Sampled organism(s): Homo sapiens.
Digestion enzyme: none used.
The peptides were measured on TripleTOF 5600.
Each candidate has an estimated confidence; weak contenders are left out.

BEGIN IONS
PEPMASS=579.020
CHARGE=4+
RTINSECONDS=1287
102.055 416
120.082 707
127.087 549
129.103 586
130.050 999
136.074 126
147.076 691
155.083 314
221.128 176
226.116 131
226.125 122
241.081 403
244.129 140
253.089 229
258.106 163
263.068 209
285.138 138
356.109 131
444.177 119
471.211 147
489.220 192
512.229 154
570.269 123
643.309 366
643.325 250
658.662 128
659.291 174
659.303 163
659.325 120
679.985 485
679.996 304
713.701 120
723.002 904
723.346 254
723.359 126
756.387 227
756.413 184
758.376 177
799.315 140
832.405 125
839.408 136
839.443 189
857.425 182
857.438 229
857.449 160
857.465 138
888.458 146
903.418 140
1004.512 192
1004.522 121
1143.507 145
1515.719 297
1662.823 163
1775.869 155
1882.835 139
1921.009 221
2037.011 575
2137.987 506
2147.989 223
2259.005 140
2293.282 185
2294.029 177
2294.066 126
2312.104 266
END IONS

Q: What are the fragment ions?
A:
- 147.08: y1+ +Q
- 155.08: b2+ +GP
- 444.18: b5+ +SSD
- 643.31: b7+ +KA
- 756.39: b8+ +L
- 857.44: b9+ +T
- 1004.51: b10+ +F
- 1515.72: b14+
- 758.38: b14++
- 1662.82: b15+ +F
- 1775.87: b16+ +L
- 888.46: b16++
- 679.99: b18+++ +M[Oxidation]D
- 723.00: b19+++ +E
- 130.05: y1-NH3+
- 258.11: y2-H2O+
- 839.44: b9-H2O+
- 127.09: a2+
- 244.13: int DK
- 263.07: int M[Oxidation]D
- 285.14: int HF
- 512.23: int MKDH
- 102.06: imm. E
- 120.08: imm. F
- 723.35: b19+++ M+1

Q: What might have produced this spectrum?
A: {"GPSSDKALTFMKDHFLM[Oxidation]DEQ": 0.95}